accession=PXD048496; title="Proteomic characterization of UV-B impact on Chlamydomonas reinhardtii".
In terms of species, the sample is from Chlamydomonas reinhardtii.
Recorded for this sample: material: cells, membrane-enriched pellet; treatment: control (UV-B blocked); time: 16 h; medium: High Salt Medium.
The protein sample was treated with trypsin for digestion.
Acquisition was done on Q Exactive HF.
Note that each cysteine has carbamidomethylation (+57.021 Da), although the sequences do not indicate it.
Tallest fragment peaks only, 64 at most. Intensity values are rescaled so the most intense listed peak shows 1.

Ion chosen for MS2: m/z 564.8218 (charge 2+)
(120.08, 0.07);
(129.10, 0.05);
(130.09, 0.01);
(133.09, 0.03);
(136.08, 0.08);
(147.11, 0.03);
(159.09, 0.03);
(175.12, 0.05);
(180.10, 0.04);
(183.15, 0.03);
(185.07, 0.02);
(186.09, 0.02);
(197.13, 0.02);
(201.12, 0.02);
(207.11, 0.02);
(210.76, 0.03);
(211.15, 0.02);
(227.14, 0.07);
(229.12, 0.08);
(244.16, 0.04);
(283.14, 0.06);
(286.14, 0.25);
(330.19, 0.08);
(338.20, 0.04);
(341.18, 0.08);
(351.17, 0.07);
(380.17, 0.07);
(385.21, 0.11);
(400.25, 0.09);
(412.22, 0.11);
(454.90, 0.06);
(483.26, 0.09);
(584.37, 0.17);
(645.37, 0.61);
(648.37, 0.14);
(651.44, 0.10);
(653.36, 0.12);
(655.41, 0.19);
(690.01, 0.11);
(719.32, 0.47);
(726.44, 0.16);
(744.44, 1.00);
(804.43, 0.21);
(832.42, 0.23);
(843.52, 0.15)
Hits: {"(fo)-SLGVVSAALQR": "85%"}
Modified residues: formylation on the N-terminus
Formula: C48H85N15O16
Calculated monoisotopic mass: 1127.6299 Da
Backbone bonds with an ion: 5 of 10
Source protein: Band 7 domain-containing protein (CHLRE_19g750847v5, A0A2K3CNF3)
Species: Chlamydomonas reinhardtii
What each peak is: 175.12: y1, 201.12: a2, 229.12: b2, 286.14: b3, 385.21: b4, 645.37: y6, 744.44: y7